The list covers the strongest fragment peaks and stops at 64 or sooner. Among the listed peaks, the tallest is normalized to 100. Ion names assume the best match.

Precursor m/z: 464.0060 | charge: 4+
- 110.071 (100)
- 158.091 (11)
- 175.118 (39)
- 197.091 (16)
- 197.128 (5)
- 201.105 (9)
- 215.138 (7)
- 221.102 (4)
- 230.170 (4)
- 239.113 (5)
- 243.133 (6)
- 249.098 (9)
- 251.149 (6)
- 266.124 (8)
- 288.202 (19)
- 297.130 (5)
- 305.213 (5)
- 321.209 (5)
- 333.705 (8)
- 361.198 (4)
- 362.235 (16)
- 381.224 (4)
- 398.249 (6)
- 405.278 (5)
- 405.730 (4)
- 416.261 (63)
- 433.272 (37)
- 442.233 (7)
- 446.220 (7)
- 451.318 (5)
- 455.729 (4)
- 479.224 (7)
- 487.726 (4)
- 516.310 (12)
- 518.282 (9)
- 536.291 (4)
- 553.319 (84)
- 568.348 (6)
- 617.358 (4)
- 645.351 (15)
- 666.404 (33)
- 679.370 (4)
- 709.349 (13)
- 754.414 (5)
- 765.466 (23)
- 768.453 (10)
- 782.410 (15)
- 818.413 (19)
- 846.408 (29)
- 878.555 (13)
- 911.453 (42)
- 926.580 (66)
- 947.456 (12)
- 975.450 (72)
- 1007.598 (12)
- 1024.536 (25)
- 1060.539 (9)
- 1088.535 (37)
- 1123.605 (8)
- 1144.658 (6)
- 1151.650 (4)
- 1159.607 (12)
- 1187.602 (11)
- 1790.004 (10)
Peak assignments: 175.118 -> y1, 288.202 -> y2, 416.261 -> y3, 553.319 -> y4, 666.404 -> y5, 333.705 -> y5²⁺, 765.466 -> y6, 878.555 -> y7, 1007.598 -> y8, 1144.658 -> y9, 362.235 -> b1, 433.272 -> b2, 709.349 -> b4, 846.408 -> b5, 975.450 -> b6, 1088.535 -> b7, 1187.602 -> b8, 158.091 -> y1-NH3, 398.249 -> y3-H2O, 536.291 -> y4-NH3, 516.310 -> b3-CH4SO, 645.351 -> b4-CH4SO, 782.410 -> b5-CH4SO, 911.453 -> b6-CH4SO, 479.224 -> b6-H2O²⁺, 1024.536 -> b7-CH4SO, 1123.605 -> b8-CH4SO, 405.278 -> a2, 818.413 -> a5, 947.456 -> a6, 1060.539 -> a7, 1159.607 -> a8, 215.138 -> int. EL-CO, 243.133 -> int. EL, 251.149 -> int. LH, 266.124 -> int. HQ, 110.071 -> immonium H, 305.213 -> cleaved tag
Peptide call: [+304.2071]-GAM[+15.9949]EHELVLHQLR
Confidence: 99%
Modifications: a TMTpro tag on the N-terminus and oxidation on M3 | Precursor mass error: -0.1 ppm | Precursor neutral mass: 1851.995 Da | Cleavage: one end was not made by the enzyme | Order not shown by the fragments: M3-E4

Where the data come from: Source species: Mus musculus. Experimental condition: strain: C57BL/6J; genotype: wild type; mixed in run: ages 6, 15, 24 and 30 months. For digestion, trypsin was used. The data come from Orbitrap Fusion Lumos.